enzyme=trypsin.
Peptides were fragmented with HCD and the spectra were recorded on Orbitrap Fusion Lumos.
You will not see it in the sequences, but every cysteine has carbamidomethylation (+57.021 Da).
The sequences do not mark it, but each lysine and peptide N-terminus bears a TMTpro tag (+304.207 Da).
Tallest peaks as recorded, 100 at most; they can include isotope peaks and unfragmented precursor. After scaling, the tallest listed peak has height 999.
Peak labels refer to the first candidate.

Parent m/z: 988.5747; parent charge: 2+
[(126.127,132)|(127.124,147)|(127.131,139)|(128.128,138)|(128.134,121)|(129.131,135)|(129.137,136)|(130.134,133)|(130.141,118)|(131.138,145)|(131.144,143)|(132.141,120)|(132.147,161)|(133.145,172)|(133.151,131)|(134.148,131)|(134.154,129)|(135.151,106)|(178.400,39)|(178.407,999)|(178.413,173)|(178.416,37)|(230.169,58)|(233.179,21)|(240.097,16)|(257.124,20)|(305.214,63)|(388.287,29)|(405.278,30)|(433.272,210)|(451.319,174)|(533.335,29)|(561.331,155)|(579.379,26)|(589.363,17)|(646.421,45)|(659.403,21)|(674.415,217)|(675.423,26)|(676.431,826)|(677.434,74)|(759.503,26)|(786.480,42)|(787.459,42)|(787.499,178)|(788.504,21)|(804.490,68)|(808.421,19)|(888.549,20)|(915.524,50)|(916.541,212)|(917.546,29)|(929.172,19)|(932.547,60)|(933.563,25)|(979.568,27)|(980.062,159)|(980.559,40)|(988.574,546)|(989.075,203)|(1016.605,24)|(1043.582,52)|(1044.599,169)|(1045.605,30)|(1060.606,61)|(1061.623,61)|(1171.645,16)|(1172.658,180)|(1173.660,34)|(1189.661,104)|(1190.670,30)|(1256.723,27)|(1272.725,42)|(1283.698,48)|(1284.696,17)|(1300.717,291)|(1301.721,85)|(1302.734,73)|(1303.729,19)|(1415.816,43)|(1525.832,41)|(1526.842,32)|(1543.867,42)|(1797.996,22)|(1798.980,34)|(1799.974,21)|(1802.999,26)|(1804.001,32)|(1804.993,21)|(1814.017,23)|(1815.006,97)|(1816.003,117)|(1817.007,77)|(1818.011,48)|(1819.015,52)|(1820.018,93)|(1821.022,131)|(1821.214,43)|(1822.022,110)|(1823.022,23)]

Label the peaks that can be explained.
451.32 y1, 579.38 y2, 676.43 y3, 804.49 y4, 932.55 y5, 1060.61 y6, 1415.82 y9, 1543.87 y10, 433.27 b1, 561.33 b2, 674.42 b3, 787.50 b4, 916.54 b5, 1044.60 b6, 1172.66 b7, 1300.72 b8, 1525.83 b10, 659.40 y3-NH3, 786.48 y4-H2O, 787.46 y4-NH3, 915.52 y5-NH3, 1043.58 y6-NH3, 1171.65 y7-H2O, 1283.70 b8-NH3, 405.28 a1, 533.34 a2, 646.42 a3, 759.50 a4, 888.55 a5, 1016.61 a6, 1272.73 a8, 979.57 precursor-H2O^2, 980.06 precursor-NH3^2, 988.57 precursor^2, 257.12 internal QQ, 305.21 tag ion, 126.13 reporter ion, 127.12 reporter ion, 127.13 reporter ion, 128.13 reporter ion, 128.13 reporter ion, 129.13 reporter ion, 129.14 reporter ion, 130.13 reporter ion, 130.14 reporter ion, 131.14 reporter ion, 131.14 reporter ion, 132.14 reporter ion, 132.15 reporter ion, 133.15 reporter ion, 133.15 reporter ion, 134.15 reporter ion, 134.15 reporter ion, 135.15 reporter ion, 675.42 b3+i, 677.43 y3+i, 788.50 b4+i, 917.55 b5+i, 980.56 precursor-NH3^2+i, 989.08 precursor^2+i, 1045.61 b6+i, 1173.66 b7+i, 1284.70 b8-NH3+i, 1301.72 b8+i, 1302.73 b8+2i, 1303.73 b8+3i, 1526.84 b10+i

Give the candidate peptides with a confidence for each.
1) QQLLEQQQPQK - secure, 99%

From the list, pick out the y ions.
y1, y2, y3, y4, y5, y6, y9 and y10.